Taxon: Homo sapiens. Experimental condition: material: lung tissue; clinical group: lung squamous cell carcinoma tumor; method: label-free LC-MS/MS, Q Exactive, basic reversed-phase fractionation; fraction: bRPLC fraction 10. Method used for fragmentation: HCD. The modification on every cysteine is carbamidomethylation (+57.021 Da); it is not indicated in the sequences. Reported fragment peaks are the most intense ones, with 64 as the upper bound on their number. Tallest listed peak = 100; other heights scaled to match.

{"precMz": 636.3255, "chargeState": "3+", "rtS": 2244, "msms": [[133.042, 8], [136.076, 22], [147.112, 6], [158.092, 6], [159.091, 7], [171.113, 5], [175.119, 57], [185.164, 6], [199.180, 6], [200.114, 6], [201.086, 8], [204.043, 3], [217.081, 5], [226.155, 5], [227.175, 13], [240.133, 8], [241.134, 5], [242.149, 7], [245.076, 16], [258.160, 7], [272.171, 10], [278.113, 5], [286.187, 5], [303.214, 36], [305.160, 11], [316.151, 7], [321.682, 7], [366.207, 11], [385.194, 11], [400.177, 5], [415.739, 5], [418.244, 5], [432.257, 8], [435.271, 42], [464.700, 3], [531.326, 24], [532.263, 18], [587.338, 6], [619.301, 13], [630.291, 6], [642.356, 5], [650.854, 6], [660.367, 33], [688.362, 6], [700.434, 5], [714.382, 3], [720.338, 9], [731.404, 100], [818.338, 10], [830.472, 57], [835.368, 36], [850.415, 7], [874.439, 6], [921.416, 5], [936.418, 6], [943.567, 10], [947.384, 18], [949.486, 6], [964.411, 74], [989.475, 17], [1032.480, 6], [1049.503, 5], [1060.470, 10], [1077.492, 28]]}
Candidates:
* [Carbamyl]-RGQFSTDELVAEVEKR: 0.99
Mods: carbamylation on the N-terminus
Chemical formula: C80H131N25O29
Theoretical neutral mass: 1905.9545 Da
Precursor mass error: +0.1 ppm
Residues the ladder does not order: G2-Q3, S5-T6
Assignments:
* 175.119 = y(1)
* 303.214 = y(2)
* 432.257 = y(3)
* 531.326 = y(4)
* 660.367 = y(5)
* 731.404 = y(6)
* 366.207 = y(6)^2+
* 830.472 = y(7)
* 415.739 = y(7)^2+
* 688.362 = y(12)^2+
* 200.114 = b(1)
* 385.194 = b(3)
* 532.263 = b(4)
* 720.338 = b(6)
* 835.368 = b(7)
* 964.411 = b(8)
* 1077.492 = b(9)
* 158.092 = y(1)-NH3
* 286.187 = y(2)-NH3
* 642.356 = y(5)-H2O
* 321.682 = y(5)-H2O^2+
* 714.382 = y(6)-NH3
* 818.338 = b(7)-NH3
* 947.384 = b(8)-NH3
* 1060.470 = b(9)-NH3
* 936.418 = a(8)
* 1049.503 = a(9)
* 171.113 = internal VA
* 201.086 = internal AE
* 217.081 = internal TD
* 245.076 = internal DE